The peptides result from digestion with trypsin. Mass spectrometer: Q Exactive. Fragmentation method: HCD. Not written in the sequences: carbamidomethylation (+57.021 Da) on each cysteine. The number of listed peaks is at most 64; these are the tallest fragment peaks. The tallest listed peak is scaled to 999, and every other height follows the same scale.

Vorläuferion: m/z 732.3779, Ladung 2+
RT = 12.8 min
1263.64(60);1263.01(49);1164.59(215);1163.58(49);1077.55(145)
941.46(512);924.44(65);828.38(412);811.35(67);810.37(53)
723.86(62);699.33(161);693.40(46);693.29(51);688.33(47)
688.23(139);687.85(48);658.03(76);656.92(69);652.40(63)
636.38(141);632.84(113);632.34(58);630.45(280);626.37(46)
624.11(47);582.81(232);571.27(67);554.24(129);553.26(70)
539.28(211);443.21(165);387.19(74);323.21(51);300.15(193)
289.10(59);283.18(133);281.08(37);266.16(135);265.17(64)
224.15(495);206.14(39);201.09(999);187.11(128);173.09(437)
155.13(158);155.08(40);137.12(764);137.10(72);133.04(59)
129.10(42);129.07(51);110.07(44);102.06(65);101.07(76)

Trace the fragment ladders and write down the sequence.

Precursor m/z = 732.3779, charge = 2+, neutral mass = 1462.741 Da.

The y ladder begins at 19.018 (water plus a proton) and is read from the C-terminus:
y1 155.13: +136.11 = K(+8.01)
y2 283.18: +128.05 = Q
y3 443.21: +160.03 = C(+57.02)
y4 571.27: +128.06 = Q
y5 699.33: +128.06 = Q
y6 828.38: +129.05 = E
y7 941.46: +113.08 = L/I
y8 1077.55: +136.09 = K(+8.01)
y9 1164.59: +87.04 = S
From the final y ion to the whole peptide (MH+): 299.16 = perhaps L/I + W (order unknown)

Take a proton (1.007) as the start and read the b series from the N-terminus:
b2 201.09: +200.08 = perhaps A + E (order unknown)
b3 300.15: +99.06 = V
b4 387.19: +87.04 = S
b? 636.38: +249.19 = a gap, left open

That gives {200.08}VSK[Label:13C(6)15N(2)]LEQQCQK[Label:13C(6)15N(2)]; these steps do not settle the rest. L stands for leucine or isoleucine, which have the same mass.

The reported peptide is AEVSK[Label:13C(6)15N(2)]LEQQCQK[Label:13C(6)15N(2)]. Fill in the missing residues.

Gap 200.08 -> AE (200.080)
Calculated mass 1462.742 Da; observed 1462.741 Da.

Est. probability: 99%
What each peak is: 201.09 b2 | 137.12 y1-H2O | 941.46 y7 | 224.15 int(SK[Label:13C(6)15N(2)]) | 173.09 a2 | 828.38 y6 | 582.81 y9++ | 1164.59 y9 | 539.28 y8++ | 300.15 b3 | 443.21 y3 | 699.33 y5 | 155.13 y1 | 1077.55 y8 | 636.38 b6 | 266.16 y2-NH3 | 283.18 y2 | 554.24 y4-NH3 | 187.11 int(VS) | 101.07 imm Q | 387.19 b4 | 553.26 y4-H2O | 811.35 y6-NH3 | 571.27 y4 | 924.44 y7-NH3 | 102.06 imm E | 265.17 y2-H2O | 723.86 precursor-NH3++ | 289.10 int(QC) | 133.04 imm C(cam) | 632.34 y10++ | 810.37 y6-H2O | 323.21 int(VSK[Label:13C(6)15N(2)]) | 687.85 y11-H2O++ | 206.14 int(SK[Label:13C(6)15N(2)]-H2O)